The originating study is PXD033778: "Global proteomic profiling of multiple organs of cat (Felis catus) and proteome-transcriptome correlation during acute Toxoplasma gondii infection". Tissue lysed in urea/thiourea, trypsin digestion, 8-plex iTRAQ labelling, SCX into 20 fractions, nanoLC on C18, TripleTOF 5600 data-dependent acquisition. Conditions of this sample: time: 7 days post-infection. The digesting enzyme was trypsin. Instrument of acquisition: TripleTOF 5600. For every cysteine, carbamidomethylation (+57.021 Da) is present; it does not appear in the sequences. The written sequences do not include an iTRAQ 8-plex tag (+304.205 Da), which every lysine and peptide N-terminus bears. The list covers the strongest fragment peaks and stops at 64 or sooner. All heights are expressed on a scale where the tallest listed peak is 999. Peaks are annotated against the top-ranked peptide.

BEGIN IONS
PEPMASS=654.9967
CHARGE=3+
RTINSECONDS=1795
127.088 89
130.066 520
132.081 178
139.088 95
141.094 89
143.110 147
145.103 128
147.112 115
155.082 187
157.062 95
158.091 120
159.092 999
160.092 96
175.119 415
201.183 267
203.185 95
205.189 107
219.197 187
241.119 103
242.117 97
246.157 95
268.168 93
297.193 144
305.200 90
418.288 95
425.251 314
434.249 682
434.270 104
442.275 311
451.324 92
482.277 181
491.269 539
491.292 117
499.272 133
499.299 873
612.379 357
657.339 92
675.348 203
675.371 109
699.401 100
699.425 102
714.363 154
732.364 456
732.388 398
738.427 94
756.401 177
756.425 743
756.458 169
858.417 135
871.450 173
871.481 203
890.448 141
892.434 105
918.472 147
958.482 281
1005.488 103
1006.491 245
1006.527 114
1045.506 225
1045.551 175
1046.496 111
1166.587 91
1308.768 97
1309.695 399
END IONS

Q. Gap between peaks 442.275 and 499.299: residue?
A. The gap comes to 57.024. The residue that fits is glycine (G), residue mass 57.021.

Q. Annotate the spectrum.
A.
159.092: immonium W
499.299: y5
756.425: y8
434.249: b1
491.269: b2
175.119: y1
732.388: b5
612.379: y6
425.251: y4-NH3
442.275: y4
958.482: y10
1045.506: y11
155.082: int(GP)
482.277: y5-NH3
871.450: y9
714.363: b5-H2O
918.472: b6
158.091: y1-NH3
675.371: b4
1005.488: b7
699.425: y7
738.427: y8-H2O
657.339: b4-H2O

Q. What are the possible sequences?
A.
1. EGPSGWSSDGSLGPGLR: 99%

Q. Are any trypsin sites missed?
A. Missed cleavages: none.

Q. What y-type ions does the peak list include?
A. y1, y4, y5, y6, y7, y8, y9, y10 and y11.

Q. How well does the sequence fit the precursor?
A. Theoretical m/z = 654.9989, thus error = -3.4 ppm.

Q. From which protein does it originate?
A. LIM domain-containing protein 1 (LIMD1, A0ABI8ALB1), residues 400 to 416.